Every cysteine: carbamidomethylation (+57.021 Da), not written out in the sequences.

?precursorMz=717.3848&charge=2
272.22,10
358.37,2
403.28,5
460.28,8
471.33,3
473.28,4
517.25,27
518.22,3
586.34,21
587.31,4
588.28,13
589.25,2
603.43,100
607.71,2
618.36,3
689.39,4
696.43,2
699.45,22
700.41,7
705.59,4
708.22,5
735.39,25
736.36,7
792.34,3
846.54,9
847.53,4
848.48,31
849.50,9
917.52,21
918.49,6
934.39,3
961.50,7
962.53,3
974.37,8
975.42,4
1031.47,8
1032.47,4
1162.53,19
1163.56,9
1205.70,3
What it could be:
#1 LDPFIIFAGGMPR	99%
Mods: none
Calculated monoisotopic mass: 1432.7537 Da
Share of listed intensity explained: 90%
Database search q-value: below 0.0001
Labelled peaks:
272.22  y2
403.28  y3
460.28  y4
517.25  y5
588.28  y6
735.39  y7
848.48  y8
961.50  y9
1205.70  y11
603.43  y11^2+
473.28  b4
586.34  b5
699.45  b6
846.54  b7
917.52  b8
1031.47  b10
1162.53  b11
518.22  y5 iso1
587.31  b5 iso1
589.25  y6 iso1
700.41  b6 iso1
736.36  y7 iso1
847.53  b7 iso1
849.50  y8 iso1
918.49  b8 iso1
962.53  y9 iso1
1032.47  b10 iso1
1163.56  b11 iso1

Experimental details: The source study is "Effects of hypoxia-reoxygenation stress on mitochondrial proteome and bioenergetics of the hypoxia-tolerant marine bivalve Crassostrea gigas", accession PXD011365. The sample material stems from Magallana gigas. Sample details: material: gill mitochondria; extract: phosphoprotein-enriched mitochondrial proteins. Proteolytic enzyme: trypsin. MS2 resolution: low (0.5 m/z tolerance).